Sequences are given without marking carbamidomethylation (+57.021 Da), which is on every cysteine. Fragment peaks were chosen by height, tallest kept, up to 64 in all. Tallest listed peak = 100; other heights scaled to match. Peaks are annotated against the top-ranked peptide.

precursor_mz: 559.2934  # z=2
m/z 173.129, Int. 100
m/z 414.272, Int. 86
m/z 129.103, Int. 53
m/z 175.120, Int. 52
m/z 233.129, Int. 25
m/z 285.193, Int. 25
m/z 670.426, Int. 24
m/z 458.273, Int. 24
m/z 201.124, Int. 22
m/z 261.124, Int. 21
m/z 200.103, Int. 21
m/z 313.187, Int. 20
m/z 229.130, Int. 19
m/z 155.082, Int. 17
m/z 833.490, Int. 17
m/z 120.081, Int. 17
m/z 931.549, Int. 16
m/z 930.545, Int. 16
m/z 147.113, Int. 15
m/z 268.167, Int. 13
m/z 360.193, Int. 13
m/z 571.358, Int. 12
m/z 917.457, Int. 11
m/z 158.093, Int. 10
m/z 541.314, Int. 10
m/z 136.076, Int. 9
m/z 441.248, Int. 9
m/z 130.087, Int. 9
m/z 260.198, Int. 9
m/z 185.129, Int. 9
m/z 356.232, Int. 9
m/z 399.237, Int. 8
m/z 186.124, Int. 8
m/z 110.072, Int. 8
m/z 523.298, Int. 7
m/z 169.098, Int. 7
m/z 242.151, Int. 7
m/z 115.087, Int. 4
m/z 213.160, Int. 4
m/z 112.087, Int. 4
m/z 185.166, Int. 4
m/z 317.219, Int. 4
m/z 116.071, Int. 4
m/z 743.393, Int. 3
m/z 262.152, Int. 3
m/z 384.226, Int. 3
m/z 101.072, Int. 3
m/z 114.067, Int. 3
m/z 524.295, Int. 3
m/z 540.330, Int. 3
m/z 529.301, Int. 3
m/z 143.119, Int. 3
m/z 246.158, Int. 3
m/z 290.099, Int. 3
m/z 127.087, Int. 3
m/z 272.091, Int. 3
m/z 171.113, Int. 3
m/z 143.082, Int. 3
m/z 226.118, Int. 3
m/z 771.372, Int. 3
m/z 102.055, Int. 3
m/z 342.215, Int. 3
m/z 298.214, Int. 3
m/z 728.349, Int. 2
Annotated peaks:
- 147.113: y1 +K
- 260.198: y2 +L
- 317.219: y3 +G
- 414.272: y4 +P
- 529.301: y5 +D
- 743.393: y7 +DV
- 917.457: y9 +SS
- 201.124: b2 +SL
- 129.103: y1-H2O
- 130.087: y1-NH3
- 173.129: a2
- 268.167: int(PGL)
- 290.099: int(SSD)
Proposed peptide: SLSSDVDPGLK
Match confidence: very strong, 99%
Formula: C47H80N12O19
Error: +5.3 ppm
Intensity explained: 39%
Backbone bonds with an ion: 7 of 10
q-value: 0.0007
From protein: LCCL domain-containing protein (NCU07467, V5INX1)
Position in protein: 21-31
Organism: Neurospora crassa
Precursor neutral mass: 1116.572 Da
Residues the ladder does not order: S1-L2, D5-V6

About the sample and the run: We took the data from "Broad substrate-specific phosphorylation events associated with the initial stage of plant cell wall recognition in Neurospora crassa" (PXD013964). Source organism: Neurospora crassa. Recorded for this sample: strain: FGSC 2489; genotype: wild type; medium: Vogel's salts, pre-grown on 2% sucrose; treatment: D-xylose; dose: 2 mM; time: 2 minute. The proteins were cleaved with trypsin. Run on Q Exactive.